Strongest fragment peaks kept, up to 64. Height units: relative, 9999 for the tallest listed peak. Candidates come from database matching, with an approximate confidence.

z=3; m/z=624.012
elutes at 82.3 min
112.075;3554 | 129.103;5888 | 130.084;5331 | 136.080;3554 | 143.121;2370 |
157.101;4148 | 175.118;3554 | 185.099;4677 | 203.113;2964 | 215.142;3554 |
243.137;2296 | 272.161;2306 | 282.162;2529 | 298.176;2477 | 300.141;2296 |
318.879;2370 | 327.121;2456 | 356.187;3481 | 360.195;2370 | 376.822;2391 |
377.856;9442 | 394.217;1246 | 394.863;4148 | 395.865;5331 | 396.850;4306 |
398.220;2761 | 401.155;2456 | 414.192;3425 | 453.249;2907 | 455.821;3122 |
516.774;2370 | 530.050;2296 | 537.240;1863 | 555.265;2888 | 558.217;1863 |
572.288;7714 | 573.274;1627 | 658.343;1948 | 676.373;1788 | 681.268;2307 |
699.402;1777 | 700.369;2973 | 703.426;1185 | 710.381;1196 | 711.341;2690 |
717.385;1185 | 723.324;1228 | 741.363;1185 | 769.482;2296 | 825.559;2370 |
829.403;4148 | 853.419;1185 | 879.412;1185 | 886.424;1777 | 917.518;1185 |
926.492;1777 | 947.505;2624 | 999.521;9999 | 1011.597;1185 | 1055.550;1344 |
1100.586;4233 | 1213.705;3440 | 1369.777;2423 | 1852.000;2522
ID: TTLLEVLTGIEKPDQGR (fairly confident, 90%)
Mods: none
Calculated monoisotopic mass: 1869.0207 Da
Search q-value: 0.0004
Protein match: ABC-type transporter, duplicated ATPase component (Cgl0912, Q8NRX9)
Protein positions: 44-60
Protein's organism: Corynebacterium glutamicum
Observed mass: 1869.014 Da
Peak identities:
y9: 999.521
y5: 572.288
y10: 1100.586
y7: 829.403
y1: 175.118
y6: 700.369
b3-H2O: 298.176
y3: 360.195

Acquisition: Source species: Corynebacterium glutamicum ATCC 13032. Sample conditions: strain: ATCC 13032; genotype: wild type; material: cells; medium: glucose minimal medium; time: late exponential phase; treatment: regular iron; dose: 36 µM iron. The protein sample was treated with trypsin for digestion. Mass spectrometer: TripleTOF 6600.